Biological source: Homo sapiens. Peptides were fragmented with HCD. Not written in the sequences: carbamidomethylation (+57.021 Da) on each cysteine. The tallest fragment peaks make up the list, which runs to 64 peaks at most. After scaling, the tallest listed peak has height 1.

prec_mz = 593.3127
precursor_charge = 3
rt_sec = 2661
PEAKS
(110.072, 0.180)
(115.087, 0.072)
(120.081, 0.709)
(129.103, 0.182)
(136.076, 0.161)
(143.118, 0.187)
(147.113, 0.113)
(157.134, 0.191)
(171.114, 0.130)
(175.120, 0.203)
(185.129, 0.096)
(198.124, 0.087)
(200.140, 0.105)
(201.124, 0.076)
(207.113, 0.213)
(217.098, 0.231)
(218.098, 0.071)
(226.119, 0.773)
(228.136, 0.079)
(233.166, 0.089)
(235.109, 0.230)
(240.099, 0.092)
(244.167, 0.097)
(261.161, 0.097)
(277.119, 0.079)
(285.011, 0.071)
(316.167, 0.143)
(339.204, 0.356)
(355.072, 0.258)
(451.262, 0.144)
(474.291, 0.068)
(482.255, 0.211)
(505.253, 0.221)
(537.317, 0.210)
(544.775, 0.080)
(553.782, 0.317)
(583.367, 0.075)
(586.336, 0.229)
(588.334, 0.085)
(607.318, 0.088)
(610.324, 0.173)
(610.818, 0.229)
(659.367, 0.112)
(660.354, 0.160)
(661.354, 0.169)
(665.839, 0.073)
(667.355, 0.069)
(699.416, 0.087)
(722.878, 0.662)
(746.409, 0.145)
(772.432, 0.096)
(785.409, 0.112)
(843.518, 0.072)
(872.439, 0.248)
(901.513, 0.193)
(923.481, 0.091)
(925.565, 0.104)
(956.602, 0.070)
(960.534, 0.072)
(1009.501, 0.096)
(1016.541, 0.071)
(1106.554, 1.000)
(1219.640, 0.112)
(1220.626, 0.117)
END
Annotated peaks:
  110.072 imm H
  120.081 imm F
  175.120 y1
  198.124 int PQ-28
  207.113 a2
  217.098 b2-18
  226.119 int PQ
  235.109 b2
  316.167 b3-18
  339.204 int PQL
  482.255 y12(3+)
  505.253 y8(2+)
  544.775 y9-18(2+)
  553.782 y9(2+)
  610.324 y10(2+)
  660.354 int PQLPHS
  665.839 y11-17(2+)
  722.878 y12(2+)
  785.409 y6
  872.439 y7
  1009.501 y8
  1106.554 y9
  1219.640 y10
Leading candidate: FSVPQLPHSSSHWLR (confidence 0.99)
Mods: none
Elemental formula: C82H120N24O21
Precursor error: +5.8 ppm
Explained intensity: 58%
Bonds covered: 8 of 14
Species: Homo sapiens
Order taken from the database: F1-S2, P4-Q5, S10-L14